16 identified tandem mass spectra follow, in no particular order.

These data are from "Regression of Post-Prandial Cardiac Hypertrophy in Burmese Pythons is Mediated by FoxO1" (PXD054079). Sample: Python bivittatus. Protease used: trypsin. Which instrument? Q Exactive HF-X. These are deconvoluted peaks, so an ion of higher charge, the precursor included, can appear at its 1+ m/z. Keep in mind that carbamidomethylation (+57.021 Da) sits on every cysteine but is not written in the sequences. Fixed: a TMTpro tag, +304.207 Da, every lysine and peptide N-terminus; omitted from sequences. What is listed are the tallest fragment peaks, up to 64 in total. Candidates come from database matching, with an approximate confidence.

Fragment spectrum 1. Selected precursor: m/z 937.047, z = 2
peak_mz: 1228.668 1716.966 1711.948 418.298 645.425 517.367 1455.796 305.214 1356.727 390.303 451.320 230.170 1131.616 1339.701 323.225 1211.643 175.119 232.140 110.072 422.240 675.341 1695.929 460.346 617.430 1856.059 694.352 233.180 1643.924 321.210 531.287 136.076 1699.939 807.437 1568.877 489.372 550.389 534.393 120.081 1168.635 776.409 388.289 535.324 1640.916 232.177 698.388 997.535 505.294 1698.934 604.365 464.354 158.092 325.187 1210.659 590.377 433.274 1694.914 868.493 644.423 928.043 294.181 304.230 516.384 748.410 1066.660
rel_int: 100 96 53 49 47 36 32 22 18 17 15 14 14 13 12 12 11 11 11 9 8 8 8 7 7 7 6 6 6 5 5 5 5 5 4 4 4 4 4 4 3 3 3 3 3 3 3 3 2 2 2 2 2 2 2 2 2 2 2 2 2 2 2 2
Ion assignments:
m/z 175.119: y1 +R
m/z 232.140: y2 +G
m/z 531.287: y5 +GLE
m/z 694.352: y6 +Y
m/z 807.437: y7 +I
m/z 1131.616: y10 +PVQ
m/z 1228.668: y11 +P
m/z 1356.727: y12 +Q
m/z 1455.796: y13 +V
m/z 418.298: b1 +L
m/z 517.367: b2 +V
m/z 645.425: b3 +Q
m/z 1066.660: b7
m/z 158.092: y1-NH3
m/z 1210.659: y11-H2O
m/z 1211.643: y11-NH3
m/z 1339.701: y12-NH3
m/z 390.303: a1
m/z 489.372: a2
m/z 617.430: a3
m/z 928.043: precursor-H2O++
m/z 294.181: int. PPV
m/z 325.187: int. VQP
m/z 422.240: int. VQPP
m/z 535.324: int. PPVQI
m/z 698.388: int. PPVQIY
m/z 136.076: immonium Y
m/z 305.214: tag ion
Possible sequences:
* LVQPPVQIYGLEGR	secure
Bonds covered: 9 of 13

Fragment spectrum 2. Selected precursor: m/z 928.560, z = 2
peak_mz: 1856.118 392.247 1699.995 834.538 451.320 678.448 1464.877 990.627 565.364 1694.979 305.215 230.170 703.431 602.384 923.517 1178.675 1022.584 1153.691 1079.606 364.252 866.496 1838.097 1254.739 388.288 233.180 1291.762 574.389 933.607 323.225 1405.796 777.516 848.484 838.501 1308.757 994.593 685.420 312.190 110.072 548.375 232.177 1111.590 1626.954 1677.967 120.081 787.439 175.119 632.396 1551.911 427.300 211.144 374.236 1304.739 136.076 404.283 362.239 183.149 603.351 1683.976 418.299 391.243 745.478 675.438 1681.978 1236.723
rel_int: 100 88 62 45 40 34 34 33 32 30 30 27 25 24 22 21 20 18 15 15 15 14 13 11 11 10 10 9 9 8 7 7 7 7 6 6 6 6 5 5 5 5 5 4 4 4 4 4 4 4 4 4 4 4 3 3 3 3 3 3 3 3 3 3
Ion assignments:
m/z 451.320: y1 +K
m/z 565.364: y2 +N
m/z 678.448: y3 +L
m/z 777.516: y4 +V
m/z 834.538: y5 +G
m/z 933.607: y6 +V
m/z 990.627: y7 +G
m/z 1153.691: y8 +Y
m/z 1254.739: y9 +T
m/z 1464.877: y11 +PL
m/z 392.247: b1 +S
m/z 602.384: b3 +PL
m/z 703.431: b4 +T
m/z 866.496: b5 +Y
m/z 923.517: b6 +G
m/z 1022.584: b7 +V
m/z 1079.606: b8 +G
m/z 1178.675: b9 +V
m/z 1291.762: b10 +L
m/z 1405.796: b11 +N
m/z 1236.723: y9-H2O
m/z 685.420: b4-H2O
m/z 848.484: b5-H2O
m/z 364.252: a1
m/z 574.389: a3
m/z 675.438: a4
m/z 838.501: a5
m/z 994.593: a7
m/z 1856.118: precursor
m/z 183.149: int. PL-CO
m/z 211.144: int. PL
m/z 312.190: int. PLT
m/z 136.076: immonium Y
m/z 305.215: tag ion
Possible sequences:
* SPLTYGVGVLNK	secure
Bonds covered: 10 of 11

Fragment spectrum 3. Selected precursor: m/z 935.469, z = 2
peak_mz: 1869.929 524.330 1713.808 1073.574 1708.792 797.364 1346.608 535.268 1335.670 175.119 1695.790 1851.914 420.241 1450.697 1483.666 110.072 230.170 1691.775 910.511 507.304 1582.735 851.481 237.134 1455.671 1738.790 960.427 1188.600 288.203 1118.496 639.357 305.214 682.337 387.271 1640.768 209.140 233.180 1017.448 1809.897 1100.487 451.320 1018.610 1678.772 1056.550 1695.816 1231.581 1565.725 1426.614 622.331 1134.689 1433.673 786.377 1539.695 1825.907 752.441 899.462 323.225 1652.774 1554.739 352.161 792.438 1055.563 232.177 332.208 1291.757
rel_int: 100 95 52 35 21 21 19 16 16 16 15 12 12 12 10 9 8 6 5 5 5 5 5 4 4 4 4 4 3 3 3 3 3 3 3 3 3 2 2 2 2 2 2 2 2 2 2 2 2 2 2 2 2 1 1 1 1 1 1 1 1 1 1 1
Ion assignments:
m/z 175.119: y1 +R
m/z 288.203: y2 +I
m/z 387.271: y3 +V
m/z 524.330: y4 +H
m/z 639.357: y5 +D
m/z 752.441: y6 +I
m/z 910.511: y8 +GT
m/z 1073.574: y9 +Y
m/z 1188.600: y10 +D
m/z 1335.670: y11 +F
m/z 1450.697: y12 +D
m/z 420.241: b1 +D
m/z 535.268: b2 +D
m/z 682.337: b3 +F
m/z 797.364: b4 +D
m/z 960.427: b5 +Y
m/z 1017.448: b6 +G
m/z 1118.496: b7 +T
m/z 1231.581: b8 +I
m/z 1346.608: b9 +D
m/z 1483.666: b10 +H
m/z 1582.735: b11 +V
m/z 1695.816: b12 +I
m/z 507.304: y4-NH3
m/z 622.331: y5-NH3
m/z 1055.563: y9-H2O
m/z 1056.550: y9-NH3
m/z 1433.673: y12-NH3
m/z 1100.487: b7-H2O
m/z 1455.671: a10
m/z 1554.739: a11
m/z 1869.929: precursor
m/z 209.140: int. HV-CO
m/z 237.134: int. HV
m/z 352.161: int. DHV
m/z 110.072: immonium H
m/z 305.214: tag ion
Possible sequences:
* DDFDYGTIDHVIR	secure
Bonds covered: 12 of 12

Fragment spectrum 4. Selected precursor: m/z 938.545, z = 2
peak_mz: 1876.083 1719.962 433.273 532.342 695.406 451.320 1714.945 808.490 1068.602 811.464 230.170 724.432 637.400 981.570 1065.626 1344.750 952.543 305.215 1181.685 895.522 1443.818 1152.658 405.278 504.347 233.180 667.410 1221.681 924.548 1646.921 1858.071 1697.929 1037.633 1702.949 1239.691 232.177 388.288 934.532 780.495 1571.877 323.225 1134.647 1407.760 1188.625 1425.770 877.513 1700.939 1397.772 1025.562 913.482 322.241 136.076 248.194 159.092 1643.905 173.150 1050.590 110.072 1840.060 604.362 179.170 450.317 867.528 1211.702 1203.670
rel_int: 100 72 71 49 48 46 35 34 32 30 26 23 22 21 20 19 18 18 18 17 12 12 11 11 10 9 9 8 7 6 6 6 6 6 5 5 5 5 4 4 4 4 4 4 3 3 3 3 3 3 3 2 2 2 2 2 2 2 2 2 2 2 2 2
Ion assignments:
m/z 451.320: y1 +K
m/z 637.400: y2 +W
m/z 724.432: y3 +S
m/z 811.464: y4 +S
m/z 924.548: y5 +L
m/z 981.570: y6 +G
m/z 1068.602: y7 +S
m/z 1181.685: y8 +L
m/z 1344.750: y9 +Y
m/z 1443.818: y10 +V
m/z 433.273: b1 +Q
m/z 532.342: b2 +V
m/z 695.406: b3 +Y
m/z 808.490: b4 +L
m/z 895.522: b5 +S
m/z 952.543: b6 +G
m/z 1065.626: b7 +L
m/z 1152.658: b8 +S
m/z 1239.691: b9 +S
m/z 1425.770: b10 +W
m/z 1050.590: y7-H2O
m/z 877.513: b5-H2O
m/z 934.532: b6-H2O
m/z 1134.647: b8-H2O
m/z 1221.681: b9-H2O
m/z 1407.760: b10-H2O
m/z 405.278: a1
m/z 504.347: a2
m/z 667.410: a3
m/z 780.495: a4
m/z 867.528: a5
m/z 1037.633: a7
m/z 1211.702: a9
m/z 1397.772: a10
m/z 1876.083: precursor
m/z 136.076: immonium Y
m/z 159.092: immonium W
m/z 305.215: tag ion
Possible sequences:
* QVYLSGLSSWK	secure
Bonds covered: 10 of 10

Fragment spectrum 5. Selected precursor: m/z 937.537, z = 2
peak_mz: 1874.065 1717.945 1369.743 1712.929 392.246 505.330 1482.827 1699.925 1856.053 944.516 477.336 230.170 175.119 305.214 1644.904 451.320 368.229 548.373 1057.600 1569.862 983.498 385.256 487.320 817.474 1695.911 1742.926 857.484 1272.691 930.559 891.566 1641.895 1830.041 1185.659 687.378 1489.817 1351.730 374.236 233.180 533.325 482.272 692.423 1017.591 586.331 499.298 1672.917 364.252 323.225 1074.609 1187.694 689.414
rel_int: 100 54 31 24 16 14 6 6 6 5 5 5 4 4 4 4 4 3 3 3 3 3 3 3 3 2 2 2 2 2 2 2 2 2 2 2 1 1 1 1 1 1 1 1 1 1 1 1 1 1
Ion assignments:
m/z 175.119: y1 +R
m/z 385.256: y3 +PL
m/z 499.298: y4 +N
m/z 586.331: y5 +S
m/z 687.378: y6 +T
m/z 857.484: y8 +GL
m/z 944.516: y9 +S
m/z 1057.600: y10 +L
m/z 1185.659: y11 +Q
m/z 1272.691: y12 +S
m/z 1369.743: y13 +P
m/z 1482.827: y14 +L
m/z 392.246: b1 +S
m/z 505.330: b2 +L
m/z 689.414: b4 +PS
m/z 817.474: b5 +Q
m/z 930.559: b6 +L
m/z 1017.591: b7 +S
m/z 1074.609: b8 +G
m/z 1187.694: b9 +L
m/z 1489.817: b12 +TSN
m/z 368.229: y3-NH3
m/z 482.272: y4-NH3
m/z 1351.730: y13-H2O
m/z 487.320: b2-H2O
m/z 364.252: a1
m/z 477.336: a2
m/z 1874.065: precursor
m/z 305.214: tag ion
Possible sequences:
* SLPSQLSGLTSNPLR	secure
Bonds covered: 13 of 14

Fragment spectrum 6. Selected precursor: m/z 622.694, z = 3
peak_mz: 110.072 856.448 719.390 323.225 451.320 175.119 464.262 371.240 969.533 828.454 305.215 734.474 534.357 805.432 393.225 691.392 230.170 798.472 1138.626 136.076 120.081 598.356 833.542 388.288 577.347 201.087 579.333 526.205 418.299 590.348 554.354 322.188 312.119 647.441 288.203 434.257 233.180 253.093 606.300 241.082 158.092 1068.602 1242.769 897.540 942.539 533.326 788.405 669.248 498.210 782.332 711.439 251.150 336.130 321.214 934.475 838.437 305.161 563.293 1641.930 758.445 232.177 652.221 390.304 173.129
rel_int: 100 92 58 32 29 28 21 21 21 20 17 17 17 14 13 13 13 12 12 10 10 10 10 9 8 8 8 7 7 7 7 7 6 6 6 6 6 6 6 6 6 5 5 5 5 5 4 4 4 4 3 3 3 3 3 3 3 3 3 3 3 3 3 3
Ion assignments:
m/z 451.320: y1 +K
m/z 598.356: y2 +M[Oxidation]
m/z 711.439: y3 +I
m/z 798.472: y4 +S
m/z 897.540: y5 +V
m/z 434.257: b1 +E
m/z 533.326: b2 +V
m/z 590.348: b3 +G
m/z 719.390: b4 +E
m/z 856.448: b5 +H
m/z 969.533: b6 +L
m/z 1068.602: b7 +V
m/z 534.357: y2-CH4SO
m/z 647.441: y3-CH4SO
m/z 734.474: y4-CH4SO
m/z 833.542: y5-CH4SO
m/z 838.437: b5-H2O
m/z 691.392: a4
m/z 828.454: a5
m/z 251.150: int. HL
m/z 110.072: immonium H
m/z 305.215: tag ion
Possible sequences:
* EVGEHLVSIM[Oxidation]K	secure
Bonds covered: 10 of 10

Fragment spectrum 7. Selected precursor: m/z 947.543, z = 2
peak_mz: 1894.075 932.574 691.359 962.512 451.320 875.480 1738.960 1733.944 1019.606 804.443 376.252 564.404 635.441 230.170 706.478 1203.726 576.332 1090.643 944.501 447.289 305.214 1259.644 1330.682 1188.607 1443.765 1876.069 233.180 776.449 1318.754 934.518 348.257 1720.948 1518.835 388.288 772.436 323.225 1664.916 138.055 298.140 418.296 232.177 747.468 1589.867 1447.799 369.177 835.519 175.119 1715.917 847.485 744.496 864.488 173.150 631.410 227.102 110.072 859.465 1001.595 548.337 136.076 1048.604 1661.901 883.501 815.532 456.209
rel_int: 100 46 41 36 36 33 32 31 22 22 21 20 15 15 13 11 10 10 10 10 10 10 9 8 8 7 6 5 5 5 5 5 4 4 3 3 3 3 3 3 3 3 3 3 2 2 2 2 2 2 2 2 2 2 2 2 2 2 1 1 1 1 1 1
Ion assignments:
m/z 451.320: y1 +K
m/z 564.404: y2 +L
m/z 635.441: y3 +A
m/z 706.478: y4 +A
m/z 835.519: y5 +E
m/z 932.574: y6 +P
m/z 1019.606: y7 +S
m/z 1090.643: y8 +A
m/z 1203.726: y9 +L
m/z 1318.754: y10 +D
m/z 1447.799: y11 +E
m/z 1518.835: y12 +A
m/z 376.252: b1 +A
m/z 447.289: b2 +A
m/z 576.332: b3 +E
m/z 691.359: b4 +D
m/z 804.443: b5 +L
m/z 875.480: b6 +A
m/z 962.512: b7 +S
m/z 1188.607: b9 +PE
m/z 1259.644: b10 +A
m/z 1330.682: b11 +A
m/z 1443.765: b12 +L
m/z 1001.595: y7-H2O
m/z 944.501: b7-H2O
m/z 348.257: a1
m/z 548.337: a3
m/z 776.449: a5
m/z 847.485: a6
m/z 934.518: a7
m/z 1894.075: precursor
m/z 227.102: int. PE
m/z 298.140: int. PEA
m/z 369.177: int. PEAA
m/z 305.214: tag ion
Possible sequences:
* AAEDLASPEAALK	secure
Bonds covered: 12 of 12

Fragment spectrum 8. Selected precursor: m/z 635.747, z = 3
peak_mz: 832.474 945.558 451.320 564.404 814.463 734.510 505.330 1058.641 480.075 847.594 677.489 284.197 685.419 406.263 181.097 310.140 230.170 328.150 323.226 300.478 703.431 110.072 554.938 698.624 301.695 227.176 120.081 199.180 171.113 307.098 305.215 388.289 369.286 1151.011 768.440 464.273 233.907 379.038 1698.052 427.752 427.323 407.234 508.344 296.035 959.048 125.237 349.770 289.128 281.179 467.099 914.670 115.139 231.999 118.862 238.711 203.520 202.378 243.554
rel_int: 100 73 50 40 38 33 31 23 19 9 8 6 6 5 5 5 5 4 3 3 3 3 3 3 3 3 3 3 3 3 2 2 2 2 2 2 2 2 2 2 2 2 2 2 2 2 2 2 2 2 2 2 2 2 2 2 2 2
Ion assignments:
m/z 451.320: y1 +K
m/z 564.404: y2 +L
m/z 677.489: y3 +L
m/z 734.510: y4 +G
m/z 847.594: y5 +L
m/z 406.263: b1 +T
m/z 505.330: b2 +V
m/z 703.431: b4 +PT
m/z 832.474: b5 +E
m/z 945.558: b6 +L
m/z 1058.641: b7 +L
m/z 685.419: b4-H2O
m/z 814.463: b5-H2O
m/z 171.113: int. LG
m/z 199.180: int. LL-CO
m/z 227.176: int. LL
m/z 284.197: int. LLG
m/z 310.140: int. PTE-H2O
m/z 328.150: int. PTE
m/z 305.215: tag ion
Possible sequences:
* TVPTELLLGLLK	secure
Bonds covered: 10 of 11

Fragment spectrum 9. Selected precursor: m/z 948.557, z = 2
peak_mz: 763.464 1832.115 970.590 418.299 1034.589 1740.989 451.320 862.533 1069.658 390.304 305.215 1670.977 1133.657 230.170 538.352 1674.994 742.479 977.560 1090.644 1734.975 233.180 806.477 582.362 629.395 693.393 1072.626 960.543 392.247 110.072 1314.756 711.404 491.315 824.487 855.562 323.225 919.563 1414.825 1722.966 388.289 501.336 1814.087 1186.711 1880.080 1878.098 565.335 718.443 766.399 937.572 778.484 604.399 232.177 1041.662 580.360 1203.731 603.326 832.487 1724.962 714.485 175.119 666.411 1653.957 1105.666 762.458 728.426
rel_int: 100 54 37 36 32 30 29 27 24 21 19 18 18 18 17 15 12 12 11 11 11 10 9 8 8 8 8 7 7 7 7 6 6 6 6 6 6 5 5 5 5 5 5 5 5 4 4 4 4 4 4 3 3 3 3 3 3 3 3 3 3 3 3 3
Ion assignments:
m/z 451.320: y1 +K
m/z 538.352: y2 +S
m/z 666.411: y3 +Q
m/z 763.464: y4 +P
m/z 862.533: y5 +V
m/z 977.560: y6 +D
m/z 1090.644: y7 +L
m/z 1203.731: y8 +L
m/z 418.299: b1 +I
m/z 565.335: b2 +M[Oxidation]
m/z 693.393: b3 +Q
m/z 806.477: b4 +L
m/z 919.563: b5 +L
m/z 1034.589: b6 +D
m/z 1133.657: b7 +V
m/z 1072.626: y7-H2O
m/z 1186.711: y8-NH3
m/z 1314.756: y9-NH3
m/z 1414.825: y10-CH4SO
m/z 501.336: b2-CH4SO
m/z 629.395: b3-CH4SO
m/z 742.479: b4-CH4SO
m/z 855.562: b5-CH4SO
m/z 970.590: b6-CH4SO
m/z 1069.658: b7-CH4SO
m/z 390.304: a1
m/z 778.484: a4
m/z 1105.666: a7
m/z 305.215: tag ion
Possible sequences:
* IM[Oxidation]QLLDVPQSK	secure
Bonds covered: 10 of 10

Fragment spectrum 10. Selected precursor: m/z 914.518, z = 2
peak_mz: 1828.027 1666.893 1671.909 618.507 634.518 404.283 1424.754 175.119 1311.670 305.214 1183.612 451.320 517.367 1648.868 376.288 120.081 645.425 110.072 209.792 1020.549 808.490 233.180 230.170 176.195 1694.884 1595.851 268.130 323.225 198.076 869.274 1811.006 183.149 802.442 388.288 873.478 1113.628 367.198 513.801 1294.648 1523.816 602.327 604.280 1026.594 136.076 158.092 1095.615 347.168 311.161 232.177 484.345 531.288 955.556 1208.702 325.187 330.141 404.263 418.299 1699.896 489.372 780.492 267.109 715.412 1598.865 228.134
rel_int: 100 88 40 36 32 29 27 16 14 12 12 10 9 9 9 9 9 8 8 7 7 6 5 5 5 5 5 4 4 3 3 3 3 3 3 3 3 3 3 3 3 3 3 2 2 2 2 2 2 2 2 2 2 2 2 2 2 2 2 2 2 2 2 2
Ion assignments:
m/z 175.119: y1 +R
m/z 347.168: y3 +GD
m/z 531.288: y5 +AI
m/z 602.327: y6 +A
m/z 715.412: y7 +I
m/z 802.442: y8 +S
m/z 873.478: y9 +A
m/z 1020.549: y10 +F
m/z 1183.612: y11 +Y
m/z 1311.670: y12 +Q
m/z 1424.754: y13 +I
m/z 404.283: b1 +V
m/z 517.367: b2 +I
m/z 645.425: b3 +Q
m/z 808.490: b4 +Y
m/z 955.556: b5 +F
m/z 1026.594: b6 +A
m/z 1113.628: b7 +S
m/z 158.092: y1-NH3
m/z 330.141: y3-NH3
m/z 1294.648: y12-NH3
m/z 1095.615: b7-H2O
m/z 1208.702: b8-H2O
m/z 376.288: a1
m/z 489.372: a2
m/z 780.492: a4
m/z 1828.027: precursor
m/z 120.081: immonium F
m/z 136.076: immonium Y
m/z 305.214: tag ion
Possible sequences:
* VIQYFASIAAIGDR	secure
Bonds covered: 11 of 13

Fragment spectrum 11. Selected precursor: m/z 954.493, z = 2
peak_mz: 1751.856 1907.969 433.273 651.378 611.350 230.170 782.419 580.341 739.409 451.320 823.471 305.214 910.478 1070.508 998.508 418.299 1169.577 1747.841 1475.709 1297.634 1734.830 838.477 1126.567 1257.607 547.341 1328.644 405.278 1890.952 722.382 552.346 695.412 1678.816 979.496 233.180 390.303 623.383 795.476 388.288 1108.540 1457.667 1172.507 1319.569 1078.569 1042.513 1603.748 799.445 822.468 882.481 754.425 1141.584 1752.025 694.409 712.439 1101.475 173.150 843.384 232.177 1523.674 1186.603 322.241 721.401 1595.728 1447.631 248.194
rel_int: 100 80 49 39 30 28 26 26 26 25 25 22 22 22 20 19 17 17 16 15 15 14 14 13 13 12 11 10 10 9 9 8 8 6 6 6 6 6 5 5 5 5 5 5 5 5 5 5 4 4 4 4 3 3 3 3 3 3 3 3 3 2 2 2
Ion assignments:
m/z 451.320: y1 +K
m/z 611.350: y2 +C
m/z 739.409: y3 +Q
m/z 838.477: y4 +V
m/z 998.508: y5 +C
m/z 1126.567: y6 +Q
m/z 1257.607: y7 +M
m/z 1328.644: y8 +A
m/z 1475.709: y9 +F
m/z 433.273: b1 +Q
m/z 580.341: b2 +F
m/z 651.378: b3 +A
m/z 782.419: b4 +M
m/z 910.478: b5 +Q
m/z 1070.508: b6 +C
m/z 1169.577: b7 +V
m/z 1297.634: b8 +Q
m/z 1457.667: b9 +C
m/z 721.401: y3-H2O
m/z 722.382: y3-NH3
m/z 405.278: a1
m/z 552.346: a2
m/z 623.383: a3
m/z 754.425: a4
m/z 882.481: a5
m/z 1042.513: a6
m/z 1141.584: a7
m/z 1907.969: precursor
m/z 305.214: tag ion
Possible sequences:
* QFAMQCVQCK	secure
Bonds covered: 9 of 9

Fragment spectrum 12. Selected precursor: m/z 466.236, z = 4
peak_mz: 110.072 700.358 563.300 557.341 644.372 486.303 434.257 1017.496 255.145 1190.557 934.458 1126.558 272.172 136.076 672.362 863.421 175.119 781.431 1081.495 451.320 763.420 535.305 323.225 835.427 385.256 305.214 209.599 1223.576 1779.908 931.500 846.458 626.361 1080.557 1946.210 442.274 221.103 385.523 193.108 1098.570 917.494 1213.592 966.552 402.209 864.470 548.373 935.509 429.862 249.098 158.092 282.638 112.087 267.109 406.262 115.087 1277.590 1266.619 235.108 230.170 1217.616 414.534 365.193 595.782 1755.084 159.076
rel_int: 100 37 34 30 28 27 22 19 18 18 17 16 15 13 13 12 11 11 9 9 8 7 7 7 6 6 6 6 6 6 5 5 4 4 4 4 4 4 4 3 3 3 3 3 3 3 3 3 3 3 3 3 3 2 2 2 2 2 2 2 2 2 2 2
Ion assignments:
m/z 175.119: y1 +R
m/z 272.172: y2 +P
m/z 385.256: y3 +L
m/z 486.303: y4 +T
m/z 557.341: y5 +A
m/z 644.372: y6 +S
m/z 781.431: y7 +H
m/z 434.257: b1 +E
m/z 563.300: b2 +E
m/z 700.358: b3 +H
m/z 863.421: b4 +Y
m/z 934.458: b5 +A
m/z 1081.495: b6 +M[Oxidation]
m/z 158.092: y1-NH3
m/z 255.145: y2-NH3
m/z 626.361: y6-H2O
m/z 763.420: y7-H2O
m/z 864.470: y8-CH4SO
m/z 935.509: y9-CH4SO
m/z 1098.570: y10-CH4SO
m/z 1017.496: b6-CH4SO
m/z 406.262: a1
m/z 535.305: a2
m/z 672.362: a3
m/z 835.427: a4
m/z 159.076: int. SA
m/z 235.108: int. YA
m/z 249.098: int. EH-H2O
m/z 267.109: int. EH
m/z 110.072: immonium H
m/z 112.087: immonium R-NH3
m/z 136.076: immonium Y
m/z 305.214: tag ion
Possible sequences:
* EEHYAM[Oxidation]HSATLPR	secure
Bonds covered: 12 of 12

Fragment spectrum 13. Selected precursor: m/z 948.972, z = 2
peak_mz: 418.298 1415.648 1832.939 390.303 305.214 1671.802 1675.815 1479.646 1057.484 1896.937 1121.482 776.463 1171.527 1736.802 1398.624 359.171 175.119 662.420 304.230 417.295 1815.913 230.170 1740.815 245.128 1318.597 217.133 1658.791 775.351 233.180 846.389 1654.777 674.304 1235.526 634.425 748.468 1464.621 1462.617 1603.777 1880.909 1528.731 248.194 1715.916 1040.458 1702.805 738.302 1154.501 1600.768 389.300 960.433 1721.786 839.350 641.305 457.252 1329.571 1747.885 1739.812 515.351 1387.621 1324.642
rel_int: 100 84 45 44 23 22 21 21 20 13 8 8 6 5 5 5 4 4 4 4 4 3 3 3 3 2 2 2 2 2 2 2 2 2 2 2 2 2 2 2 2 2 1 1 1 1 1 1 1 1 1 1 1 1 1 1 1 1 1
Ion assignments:
m/z 175.119: y1 +R
m/z 738.302: y7
m/z 839.350: y8 +T
m/z 1121.482: y11 +PNA
m/z 1235.526: y12 +N
m/z 1479.646: y14 +PF
m/z 418.298: b1 +I
m/z 515.351: b2 +P
m/z 662.420: b3 +F
m/z 776.463: b4 +N
m/z 457.252: y5-CH4SO
m/z 674.304: y7-CH4SO
m/z 775.351: y8-CH4SO
m/z 846.389: y9-CH4SO
m/z 960.433: y10-CH4SO
m/z 1057.484: y11-CH4SO
m/z 1171.527: y12-CH4SO
m/z 1318.597: y13-CH4SO
m/z 1415.648: y14-CH4SO
m/z 1462.617: y14-NH3
m/z 390.303: a1
m/z 634.425: a3
m/z 748.468: a4
m/z 1896.937: precursor
m/z 359.171: int. PFN
m/z 641.305: int. PFNPNA
m/z 305.214: tag ion
Possible sequences:
* IPFNPNATGCGAAM[Oxidation]R	secure
Bonds covered: 7 of 14

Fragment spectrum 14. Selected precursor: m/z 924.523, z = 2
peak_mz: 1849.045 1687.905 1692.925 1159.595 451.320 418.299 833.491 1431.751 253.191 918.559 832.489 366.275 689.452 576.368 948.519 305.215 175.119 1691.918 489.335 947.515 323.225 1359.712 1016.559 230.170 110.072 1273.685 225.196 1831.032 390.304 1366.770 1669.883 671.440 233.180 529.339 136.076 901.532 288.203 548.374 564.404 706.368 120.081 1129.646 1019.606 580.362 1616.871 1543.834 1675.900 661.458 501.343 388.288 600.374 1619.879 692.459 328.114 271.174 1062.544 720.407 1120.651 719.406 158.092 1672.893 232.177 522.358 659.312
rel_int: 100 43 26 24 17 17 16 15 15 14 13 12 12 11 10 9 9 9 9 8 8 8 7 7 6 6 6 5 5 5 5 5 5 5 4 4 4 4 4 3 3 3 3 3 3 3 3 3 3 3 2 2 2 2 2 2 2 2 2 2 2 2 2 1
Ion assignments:
m/z 175.119: y1 +R
m/z 288.203: y2 +L
m/z 719.406: y7
m/z 832.489: y8 +I
m/z 947.515: y9 +D
m/z 1062.544: y10 +D
m/z 1159.595: y11 +P
m/z 1359.712: y13 +SL
m/z 418.299: b1 +L
m/z 489.335: b2 +A
m/z 576.368: b3 +S
m/z 689.452: b4 +L
m/z 901.532: b6 +PD
m/z 1016.559: b7 +D
m/z 1129.646: b8 +I
m/z 158.092: y1-NH3
m/z 271.174: y2-NH3
m/z 671.440: b4-H2O
m/z 390.304: a1
m/z 548.374: a3
m/z 661.458: a4
m/z 328.114: int. PDD
m/z 305.215: tag ion
Possible sequences:
* LASLPDDIGSLSSLR	secure
Bonds covered: 10 of 14

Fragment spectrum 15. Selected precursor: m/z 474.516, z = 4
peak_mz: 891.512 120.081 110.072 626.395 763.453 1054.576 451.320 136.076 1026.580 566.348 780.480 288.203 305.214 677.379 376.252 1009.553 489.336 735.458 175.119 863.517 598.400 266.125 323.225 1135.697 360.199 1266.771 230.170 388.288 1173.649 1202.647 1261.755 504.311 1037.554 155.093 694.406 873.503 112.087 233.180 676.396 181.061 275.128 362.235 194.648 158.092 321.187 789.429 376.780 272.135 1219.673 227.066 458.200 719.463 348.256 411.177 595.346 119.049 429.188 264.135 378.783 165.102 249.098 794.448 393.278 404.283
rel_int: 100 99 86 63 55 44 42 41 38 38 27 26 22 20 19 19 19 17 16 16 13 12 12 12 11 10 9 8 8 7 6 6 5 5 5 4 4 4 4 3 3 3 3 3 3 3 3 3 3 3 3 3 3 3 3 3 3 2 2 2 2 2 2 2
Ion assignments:
m/z 451.320: y1 +K
m/z 566.348: y2 +D
m/z 694.406: y3 +Q
m/z 376.252: b1 +A
m/z 489.336: b2 +L
m/z 626.395: b3 +H
m/z 763.453: b4 +H
m/z 891.512: b5 +Q
m/z 1054.576: b6 +Y
m/z 676.396: y3-H2O
m/z 677.379: y3-NH3
m/z 873.503: b5-H2O
m/z 1037.554: b6-NH3
m/z 348.256: a1
m/z 598.400: a3
m/z 735.458: a4
m/z 863.517: a5
m/z 1026.580: a6
m/z 266.125: int. HQ
m/z 275.128: int. HH
m/z 429.188: int. HQY
m/z 110.072: immonium H
m/z 120.081: immonium F
m/z 136.076: immonium Y
m/z 305.214: tag ion
Possible sequences:
* ALHHQYFQDK	secure
Bonds covered: 9 of 9

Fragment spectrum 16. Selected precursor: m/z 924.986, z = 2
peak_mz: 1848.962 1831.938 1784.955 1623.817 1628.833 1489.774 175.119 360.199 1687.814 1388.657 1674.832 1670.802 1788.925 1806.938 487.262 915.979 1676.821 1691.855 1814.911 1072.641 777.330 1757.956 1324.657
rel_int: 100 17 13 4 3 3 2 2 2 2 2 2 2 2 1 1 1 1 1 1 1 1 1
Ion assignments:
m/z 175.119: y1 +R
m/z 360.199: y3 +GQ
m/z 777.330: y6 +CQE
m/z 1388.657: y12
m/z 1072.641: b7
m/z 1489.774: b10 +CQE
m/z 915.979: precursor-H2O++
m/z 1848.962: precursor
Possible sequences:
* RLLANAECQEGQR	probable
Bonds covered: 4 of 12